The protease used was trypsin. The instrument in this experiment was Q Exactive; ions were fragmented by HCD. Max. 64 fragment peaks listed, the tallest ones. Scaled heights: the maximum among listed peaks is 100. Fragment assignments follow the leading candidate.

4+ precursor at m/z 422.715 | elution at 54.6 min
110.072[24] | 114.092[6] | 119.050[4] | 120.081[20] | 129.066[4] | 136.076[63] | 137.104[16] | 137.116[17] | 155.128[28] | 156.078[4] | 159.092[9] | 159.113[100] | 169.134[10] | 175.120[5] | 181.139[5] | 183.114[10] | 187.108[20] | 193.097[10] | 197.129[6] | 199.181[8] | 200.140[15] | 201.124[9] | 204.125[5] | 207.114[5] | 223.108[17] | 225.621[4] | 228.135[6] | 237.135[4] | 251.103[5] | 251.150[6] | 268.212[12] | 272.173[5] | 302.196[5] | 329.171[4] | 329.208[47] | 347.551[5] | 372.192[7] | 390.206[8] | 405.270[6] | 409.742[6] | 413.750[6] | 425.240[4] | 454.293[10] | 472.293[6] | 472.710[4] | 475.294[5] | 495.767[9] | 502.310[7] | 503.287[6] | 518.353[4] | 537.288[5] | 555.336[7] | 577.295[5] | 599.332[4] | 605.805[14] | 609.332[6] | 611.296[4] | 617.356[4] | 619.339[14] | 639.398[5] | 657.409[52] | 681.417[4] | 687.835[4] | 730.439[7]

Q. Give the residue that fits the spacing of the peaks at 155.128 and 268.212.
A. Difference 113.084, in line with leucine or isoleucine (L/I) (residue mass 113.084).

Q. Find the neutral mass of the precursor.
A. The value is 1686.831 Da, the product of (m/z − 1.00728) and 4.

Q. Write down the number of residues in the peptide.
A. It contains 14 residues.

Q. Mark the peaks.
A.
- y1 +K(+8.01), 155.128
- y2 +I, 268.212
- y3 +H, 405.270
- y4 +I, 518.353
- y5 +Y, 681.417
- y6(2+) +H, 409.742
- y8(2+) +GD, 495.767
- y9(2+) +Y, 577.295
- y10(2+) +G, 605.805
- b2 +IN, 228.135
- y1-18, 137.116
- a2, 200.140
- immonium H, 110.072
- immonium Y, 136.076

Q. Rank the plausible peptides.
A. {"INSYGYGDHYIHIK(+8.01)": "99%"}

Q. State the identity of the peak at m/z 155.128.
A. m/z 155.128 is identified as y1, representing the last residue (K), charge 1+.